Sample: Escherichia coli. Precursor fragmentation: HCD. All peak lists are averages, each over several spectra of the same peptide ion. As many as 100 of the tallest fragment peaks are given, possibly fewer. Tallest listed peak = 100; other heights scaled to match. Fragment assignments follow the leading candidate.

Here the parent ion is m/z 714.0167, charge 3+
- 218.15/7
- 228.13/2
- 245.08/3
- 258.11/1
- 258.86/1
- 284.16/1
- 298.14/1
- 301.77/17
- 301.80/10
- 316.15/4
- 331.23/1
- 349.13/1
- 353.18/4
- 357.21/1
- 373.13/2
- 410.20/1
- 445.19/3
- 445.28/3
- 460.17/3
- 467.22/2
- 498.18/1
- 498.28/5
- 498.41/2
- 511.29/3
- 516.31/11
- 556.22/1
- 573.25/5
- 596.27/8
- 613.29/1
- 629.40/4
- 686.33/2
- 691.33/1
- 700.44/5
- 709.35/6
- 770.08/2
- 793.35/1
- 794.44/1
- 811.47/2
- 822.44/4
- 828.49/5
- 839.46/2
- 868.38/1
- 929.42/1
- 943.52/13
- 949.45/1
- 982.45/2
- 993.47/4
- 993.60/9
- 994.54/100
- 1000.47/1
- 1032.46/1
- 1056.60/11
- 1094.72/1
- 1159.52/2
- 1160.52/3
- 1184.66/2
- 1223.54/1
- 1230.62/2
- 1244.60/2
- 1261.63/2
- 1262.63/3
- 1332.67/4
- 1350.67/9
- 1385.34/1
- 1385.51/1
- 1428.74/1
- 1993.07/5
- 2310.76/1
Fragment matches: 943.52 = y9, 516.31 = y5, 1056.60 = y10, 218.15 = y2, 700.44 = y7, 828.49 = y8, 629.40 = y6, 445.28 = y4, 1184.66 = y11, 373.13 = int. DEQ, 811.47 = y8-NH3, 331.23 = y3, 1428.74 = y13
Putative peptide: M[+15.9949]GVKIS[+79.9663]DEQLDQAIANIAK [0.99]
Mods: oxidation on M1 and phosphorylation on S6; Formula: C87H151N24O34PS; Share of listed intensity explained: 21%; Protein's organism: Escherichia coli